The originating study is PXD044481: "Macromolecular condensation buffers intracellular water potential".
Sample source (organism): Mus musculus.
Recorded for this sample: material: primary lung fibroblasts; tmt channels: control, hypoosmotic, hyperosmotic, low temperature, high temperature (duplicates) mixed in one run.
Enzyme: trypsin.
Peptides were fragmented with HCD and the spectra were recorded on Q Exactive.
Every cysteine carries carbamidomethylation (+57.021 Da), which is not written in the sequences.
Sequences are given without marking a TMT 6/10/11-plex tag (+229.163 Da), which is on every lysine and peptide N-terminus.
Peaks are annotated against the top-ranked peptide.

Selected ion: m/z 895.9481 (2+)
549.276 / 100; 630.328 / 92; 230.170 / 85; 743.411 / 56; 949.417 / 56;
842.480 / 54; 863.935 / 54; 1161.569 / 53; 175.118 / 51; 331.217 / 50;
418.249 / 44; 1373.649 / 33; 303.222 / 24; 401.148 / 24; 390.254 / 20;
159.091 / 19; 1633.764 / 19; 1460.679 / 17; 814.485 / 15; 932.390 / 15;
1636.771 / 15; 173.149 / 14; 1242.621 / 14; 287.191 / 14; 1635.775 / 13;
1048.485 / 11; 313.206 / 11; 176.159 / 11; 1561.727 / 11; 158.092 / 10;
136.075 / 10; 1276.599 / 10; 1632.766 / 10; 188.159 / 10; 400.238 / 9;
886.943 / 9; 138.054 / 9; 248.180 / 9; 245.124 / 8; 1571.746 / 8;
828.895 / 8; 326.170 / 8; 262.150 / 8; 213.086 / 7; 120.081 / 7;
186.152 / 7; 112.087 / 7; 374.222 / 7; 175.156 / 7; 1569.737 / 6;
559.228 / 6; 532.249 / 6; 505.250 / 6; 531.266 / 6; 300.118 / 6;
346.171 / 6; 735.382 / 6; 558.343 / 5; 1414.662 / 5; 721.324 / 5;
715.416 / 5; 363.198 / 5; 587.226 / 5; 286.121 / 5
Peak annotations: 112.087 R-NH3 immonium | 158.092 y1-NH3 | 159.091 W immonium | 175.118 y1 | 213.086 internal-PD | 230.170 intact tag | 245.124 y2-NH3 | 262.150 y2 | 286.121 internal-PMG | 300.118 internal-SPD | 303.222 a1 | 326.170 internal-PDL | 331.217 b1 | 346.171 y3-NH3 | 363.198 y3 | 390.254 a2 | 400.238 b2-H2O | 401.148 internal-PMGD | 418.249 b2 | 531.266 y4-H2O | 532.249 y4-NH3 | 549.276 y4 | 587.226 internal-PMGDW | 630.328 b4 | 715.416 a5 | 721.324 y6 | 743.411 b5 | 814.485 a6 | 842.480 b6 | 886.943 prec-H2O^2 | 932.390 y8-NH3 | 949.417 y8 | 1048.485 y9 | 1161.569 y10 | 1242.621 b10 | 1276.599 y11 | 1373.649 y12 | 1460.679 y13
Proposed peptide: TSPDLVPMGDWTSR 99%
Modified residues: only the fixed ones | Calculated mass: 1789.8872 Da | Mass error: -3.1 ppm | Explained intensity: 77% | Species: Mus musculus | Observed mass: 1789.882 Da | Residues whose order the peaks leave open: P7-M8, G9-D10